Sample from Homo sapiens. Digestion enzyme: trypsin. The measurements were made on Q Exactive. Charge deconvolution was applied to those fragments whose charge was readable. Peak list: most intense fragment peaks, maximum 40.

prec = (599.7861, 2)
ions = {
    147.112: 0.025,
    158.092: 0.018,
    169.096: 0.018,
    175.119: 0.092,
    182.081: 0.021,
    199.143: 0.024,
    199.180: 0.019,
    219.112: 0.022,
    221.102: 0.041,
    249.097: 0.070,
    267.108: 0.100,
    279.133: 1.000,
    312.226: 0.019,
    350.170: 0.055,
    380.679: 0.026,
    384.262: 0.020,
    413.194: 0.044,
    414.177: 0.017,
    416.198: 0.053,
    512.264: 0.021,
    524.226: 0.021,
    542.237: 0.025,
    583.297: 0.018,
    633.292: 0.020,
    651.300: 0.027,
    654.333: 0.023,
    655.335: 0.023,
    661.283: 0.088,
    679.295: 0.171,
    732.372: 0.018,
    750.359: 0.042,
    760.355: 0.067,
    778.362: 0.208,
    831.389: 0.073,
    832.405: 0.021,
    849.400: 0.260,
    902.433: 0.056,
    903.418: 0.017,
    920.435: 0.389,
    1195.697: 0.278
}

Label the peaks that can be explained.
y1 182.081 | y2 279.133 | y3 350.170 | b2 267.108 | b3 414.177 | b4 542.237 | b5 679.295 | b6 778.362 | b7 849.400 | b8 920.435 | b2-H2O 249.097 | b4-H2O 524.226 | b5-H2O 661.283 | b6-H2O 760.355 | b6-H2O++ 380.679 | b7-H2O 831.389 | b7-H2O++ 416.198 | b8-H2O 902.433 | a5 651.300 | internal AP 169.096 | internal HFQ 413.194 | internal FQHV 512.264

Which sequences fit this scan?
EHFQHVAAPY
Confidence in the match: almost certain